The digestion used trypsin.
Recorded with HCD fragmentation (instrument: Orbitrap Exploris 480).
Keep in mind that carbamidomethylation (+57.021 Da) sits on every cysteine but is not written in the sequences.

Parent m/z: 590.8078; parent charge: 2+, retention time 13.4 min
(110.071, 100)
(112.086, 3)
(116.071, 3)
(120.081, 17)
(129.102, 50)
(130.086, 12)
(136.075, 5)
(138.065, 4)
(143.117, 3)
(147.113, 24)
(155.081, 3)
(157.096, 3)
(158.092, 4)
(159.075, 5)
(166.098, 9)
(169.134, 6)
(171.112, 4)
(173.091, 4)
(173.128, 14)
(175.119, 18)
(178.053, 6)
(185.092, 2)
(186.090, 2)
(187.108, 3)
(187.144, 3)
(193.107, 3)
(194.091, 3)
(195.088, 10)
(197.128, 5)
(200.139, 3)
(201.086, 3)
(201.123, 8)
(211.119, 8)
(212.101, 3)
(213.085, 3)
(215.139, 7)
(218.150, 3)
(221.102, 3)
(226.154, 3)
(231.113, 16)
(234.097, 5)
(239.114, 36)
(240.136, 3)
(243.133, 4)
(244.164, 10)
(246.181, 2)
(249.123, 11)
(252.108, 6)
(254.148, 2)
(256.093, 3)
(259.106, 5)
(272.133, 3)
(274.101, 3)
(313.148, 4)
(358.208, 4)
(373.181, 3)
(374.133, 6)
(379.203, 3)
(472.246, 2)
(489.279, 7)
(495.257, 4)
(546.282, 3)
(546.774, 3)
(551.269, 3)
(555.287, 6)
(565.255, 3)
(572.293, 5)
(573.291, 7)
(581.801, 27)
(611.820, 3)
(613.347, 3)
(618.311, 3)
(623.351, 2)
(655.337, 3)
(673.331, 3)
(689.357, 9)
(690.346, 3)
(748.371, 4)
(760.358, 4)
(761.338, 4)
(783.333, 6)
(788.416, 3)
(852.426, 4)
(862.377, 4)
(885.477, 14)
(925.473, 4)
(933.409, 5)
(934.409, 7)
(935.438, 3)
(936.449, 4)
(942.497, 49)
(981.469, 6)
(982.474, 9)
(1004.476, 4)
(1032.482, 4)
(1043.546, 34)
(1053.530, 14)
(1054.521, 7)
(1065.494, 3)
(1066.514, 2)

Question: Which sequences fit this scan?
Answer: HTGPVAESLNR
Match confidence: secure

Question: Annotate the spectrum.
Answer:
110.071 H immonium
112.086 R-NH3 immonium
143.117 internal VA-CO
155.081 internal GP
158.092 y_1-NH3
159.075 internal TG
169.134 internal PV-CO
171.112 internal VA
173.091 internal AE-CO
173.128 internal SL-CO
175.119 y_1
197.128 internal PV
201.086 internal AE
201.123 internal SL
211.119 a_2
221.102 b_2-H2O
239.114 b_2
254.148 internal GPV
272.133 y_2-NH3
472.246 y_4-NH3
489.279 y_4
581.801 p-H2O++
689.357 y_6
885.477 y_8
925.473 y_9-NH3
942.497 y_9
1043.546 y_10

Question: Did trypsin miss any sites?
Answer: No missed sites.

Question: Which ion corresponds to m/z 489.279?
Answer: Peak at m/z 489.279, assigned y_4: the last 4 residues (SLNR), charge 1+.

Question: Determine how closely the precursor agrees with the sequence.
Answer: The calculated m/z equals 590.8071; accordingly, the error equals +1.2 ppm.

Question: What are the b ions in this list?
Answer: b2.